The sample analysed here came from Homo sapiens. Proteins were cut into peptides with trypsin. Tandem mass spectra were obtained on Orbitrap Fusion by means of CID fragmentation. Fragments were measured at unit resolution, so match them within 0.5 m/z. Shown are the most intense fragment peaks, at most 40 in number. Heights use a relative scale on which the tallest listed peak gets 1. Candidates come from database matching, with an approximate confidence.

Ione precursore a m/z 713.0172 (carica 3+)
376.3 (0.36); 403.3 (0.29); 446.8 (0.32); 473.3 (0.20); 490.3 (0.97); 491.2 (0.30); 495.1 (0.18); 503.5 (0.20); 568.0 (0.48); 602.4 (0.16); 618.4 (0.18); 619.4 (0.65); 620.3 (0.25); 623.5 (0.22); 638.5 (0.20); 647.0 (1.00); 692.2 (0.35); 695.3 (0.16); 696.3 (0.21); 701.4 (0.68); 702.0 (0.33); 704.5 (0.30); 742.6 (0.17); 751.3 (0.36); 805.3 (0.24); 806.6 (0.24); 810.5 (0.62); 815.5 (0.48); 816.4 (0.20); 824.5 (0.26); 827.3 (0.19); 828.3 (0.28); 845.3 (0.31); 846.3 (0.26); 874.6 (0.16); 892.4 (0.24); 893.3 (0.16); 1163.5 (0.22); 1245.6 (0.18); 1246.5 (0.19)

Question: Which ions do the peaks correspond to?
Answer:
m/z 376.3: y1
m/z 403.3: y4++
m/z 446.8: y5++
m/z 473.3: y2-NH3
m/z 490.3: y2
m/z 491.2: y2 isotope
m/z 503.5: y6++
m/z 568.0: y7++
m/z 618.4: y8++
m/z 619.4: y3
m/z 620.3: y3 isotope
m/z 623.5: b11++
m/z 647.0: y9++
m/z 805.3: y4
m/z 815.5: b14-H2O++
m/z 824.5: b14++
m/z 827.3: b7-H2O
m/z 828.3: b7-NH3
m/z 845.3: b7
m/z 892.4: y5
m/z 893.3: y5 isotope
m/z 1245.6: b11

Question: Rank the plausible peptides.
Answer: WNTDNTLGTEISWENK[TMT6plex] (very high)

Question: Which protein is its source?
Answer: Non-selective voltage-gated ion channel VDAC3 (VDAC3, Q9Y277), residues 75 to 90.

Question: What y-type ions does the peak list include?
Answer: y1, y2, y3, y4, y5, y6, y7, y8 and y9.

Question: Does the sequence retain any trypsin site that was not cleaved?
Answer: No missed cleavages.

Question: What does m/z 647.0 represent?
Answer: m/z 647.0 corresponds to y9++, i.e. the last 9 residues (GTEISWENK), charge 2+.